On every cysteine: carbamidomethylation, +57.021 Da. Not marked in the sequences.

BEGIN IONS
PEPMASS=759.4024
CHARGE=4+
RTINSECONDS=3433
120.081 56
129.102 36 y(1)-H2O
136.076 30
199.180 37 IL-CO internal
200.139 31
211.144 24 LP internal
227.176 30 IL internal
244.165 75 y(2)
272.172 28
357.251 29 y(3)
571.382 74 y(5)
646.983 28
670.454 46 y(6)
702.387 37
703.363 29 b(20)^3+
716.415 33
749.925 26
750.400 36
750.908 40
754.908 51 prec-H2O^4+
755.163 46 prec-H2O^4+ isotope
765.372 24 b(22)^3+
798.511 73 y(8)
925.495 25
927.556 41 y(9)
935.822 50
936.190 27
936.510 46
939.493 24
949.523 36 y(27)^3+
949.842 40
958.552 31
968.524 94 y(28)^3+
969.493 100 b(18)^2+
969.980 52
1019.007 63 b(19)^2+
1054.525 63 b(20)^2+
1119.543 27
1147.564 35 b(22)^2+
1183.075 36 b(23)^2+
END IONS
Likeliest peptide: MGSDSWGSKIAPVLHLEEVAEGAVTILPK [0.90]
Mods: none; Molecular formula: C136H220N34O42S; Calculated monoisotopic mass: 3033.5845 Da; Precursor error: -1.3 ppm; Share of listed intensity explained: 61%; Backbone bonds with an ion: 11 of 28; Precursor neutral mass: 3033.580 Da

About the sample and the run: Conditions of this sample: run type: standard. The fragmentation method was HCD. No biological sample was used; the peptides were synthesised.